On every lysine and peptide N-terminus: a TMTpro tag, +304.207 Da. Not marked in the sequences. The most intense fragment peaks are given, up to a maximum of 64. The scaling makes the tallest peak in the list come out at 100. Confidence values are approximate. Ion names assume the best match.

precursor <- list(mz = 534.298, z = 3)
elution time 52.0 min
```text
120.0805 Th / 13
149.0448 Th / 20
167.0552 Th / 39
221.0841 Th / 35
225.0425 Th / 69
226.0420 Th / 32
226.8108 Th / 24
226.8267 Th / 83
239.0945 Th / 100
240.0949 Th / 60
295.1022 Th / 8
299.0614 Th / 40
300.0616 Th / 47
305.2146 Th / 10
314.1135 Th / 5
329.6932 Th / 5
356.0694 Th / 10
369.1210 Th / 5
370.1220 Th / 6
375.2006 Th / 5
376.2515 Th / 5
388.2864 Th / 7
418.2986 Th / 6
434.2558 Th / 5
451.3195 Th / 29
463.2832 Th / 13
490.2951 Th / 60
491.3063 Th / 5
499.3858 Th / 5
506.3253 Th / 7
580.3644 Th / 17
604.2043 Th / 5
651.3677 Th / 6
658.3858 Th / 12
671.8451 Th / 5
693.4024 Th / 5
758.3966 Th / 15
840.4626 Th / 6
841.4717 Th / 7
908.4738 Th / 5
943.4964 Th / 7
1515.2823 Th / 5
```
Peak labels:
  451.3195 y1 +K
  580.3644 y2 +E
  943.4964 y5 +FDT
  376.2515 b1 +A
  490.2951 b2 +N
  658.3858 b4 +PA
  120.0805 Imm-F
  305.2146 whole tag
Best match: ANPAFDTEK, high
Modifications: only the fixed ones | Calculated monoisotopic mass: 1599.8754 Da | Share of listed intensity explained: 18% | Cleavages seen: 5 of 8 | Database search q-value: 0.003 | Precursor neutral mass: 1599.872 Da | Order not shown by the fragments: P3-A4, F5-T7

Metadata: Proteins were digested with trypsin. The measurements were made on Orbitrap Fusion Lumos.